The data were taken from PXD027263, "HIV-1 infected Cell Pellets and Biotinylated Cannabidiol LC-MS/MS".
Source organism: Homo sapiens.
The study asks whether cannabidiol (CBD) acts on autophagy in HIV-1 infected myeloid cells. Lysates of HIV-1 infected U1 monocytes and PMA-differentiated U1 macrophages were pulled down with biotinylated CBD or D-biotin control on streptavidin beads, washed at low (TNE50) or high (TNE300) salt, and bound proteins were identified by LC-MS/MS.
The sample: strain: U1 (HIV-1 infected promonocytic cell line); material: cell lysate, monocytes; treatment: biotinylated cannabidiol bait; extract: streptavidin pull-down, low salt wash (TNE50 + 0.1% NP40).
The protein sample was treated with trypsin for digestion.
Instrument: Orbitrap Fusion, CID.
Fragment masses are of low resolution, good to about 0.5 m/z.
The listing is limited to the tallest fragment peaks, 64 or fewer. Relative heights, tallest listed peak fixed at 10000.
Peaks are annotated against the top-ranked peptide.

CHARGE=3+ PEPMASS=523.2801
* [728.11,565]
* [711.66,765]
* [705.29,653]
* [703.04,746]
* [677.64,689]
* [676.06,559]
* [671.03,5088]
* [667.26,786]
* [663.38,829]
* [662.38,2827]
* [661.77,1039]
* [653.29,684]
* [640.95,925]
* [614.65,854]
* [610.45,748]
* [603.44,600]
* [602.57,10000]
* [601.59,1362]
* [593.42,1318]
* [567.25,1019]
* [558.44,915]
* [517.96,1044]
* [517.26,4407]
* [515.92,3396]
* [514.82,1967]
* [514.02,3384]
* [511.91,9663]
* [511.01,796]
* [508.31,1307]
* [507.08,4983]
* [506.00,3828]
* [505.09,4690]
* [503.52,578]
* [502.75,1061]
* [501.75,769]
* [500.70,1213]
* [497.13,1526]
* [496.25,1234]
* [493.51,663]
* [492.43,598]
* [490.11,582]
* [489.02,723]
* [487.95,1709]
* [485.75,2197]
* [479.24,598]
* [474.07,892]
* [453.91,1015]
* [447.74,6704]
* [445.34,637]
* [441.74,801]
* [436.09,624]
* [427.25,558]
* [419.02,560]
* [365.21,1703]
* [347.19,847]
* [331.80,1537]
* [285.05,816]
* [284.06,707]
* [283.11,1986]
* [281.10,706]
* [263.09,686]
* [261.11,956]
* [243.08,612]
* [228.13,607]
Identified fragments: 662.38 y6 | 496.25 y10²⁺ | 602.57 y12²⁺ +PD | 671.03 y13²⁺ +H | 447.74 y13³⁺ | 728.11 y14²⁺ +N | 485.75 y14³⁺ | 228.13 b2 +LN | 365.21 b3 +H | 705.29 b6 +PDK | 453.91 b9²⁺ +GGS | 502.75 b10²⁺ +P | 676.06 b13²⁺ +YIA | 347.19 b3-H2O | 517.26 p-H2O³⁺ | 663.38 y6 iso1
Best candidate: LNHPDKGGSPYIAAK
Estimated confidence: confident
Molecular formula: C70H110N20O21; Monoisotopic mass: 1566.8154 Da; Mass error: +1.9 ppm; Protein: Mitochondrial import inner membrane translocase subunit TIM14 (DNAJC19, Q96DA6); Cleavage: one end was not made by the enzyme